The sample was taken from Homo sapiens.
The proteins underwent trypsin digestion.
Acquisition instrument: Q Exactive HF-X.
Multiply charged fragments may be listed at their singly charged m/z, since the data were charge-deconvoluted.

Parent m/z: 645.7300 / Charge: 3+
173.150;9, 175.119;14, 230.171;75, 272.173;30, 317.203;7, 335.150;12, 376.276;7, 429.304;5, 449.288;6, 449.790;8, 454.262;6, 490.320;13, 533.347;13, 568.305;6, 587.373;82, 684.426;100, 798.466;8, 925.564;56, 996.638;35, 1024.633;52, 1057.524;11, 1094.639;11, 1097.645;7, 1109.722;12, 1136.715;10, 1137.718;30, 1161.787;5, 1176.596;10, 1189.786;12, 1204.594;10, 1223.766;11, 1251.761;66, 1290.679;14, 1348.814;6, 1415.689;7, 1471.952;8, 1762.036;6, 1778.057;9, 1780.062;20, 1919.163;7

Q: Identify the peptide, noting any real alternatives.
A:
#1 (tmt)-SHNK(tmt)VLNPPGGK(tmt) (99%)

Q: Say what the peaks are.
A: y1 (376.276) | y3 (490.320) | y4 (587.373) | y5 (684.426) | y6 (798.466) | b1 (317.203) | b2 (454.262) | b3 (568.305) | b4 (925.564) | b5 (1024.633) | b6 (1137.718) | b7 (1251.761) | b8 (1348.814) | a5 (996.638) | a6 (1109.722) | a7 (1223.766) | tag ion (230.171)

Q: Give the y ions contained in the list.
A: y1, y3, y4, y5 and y6.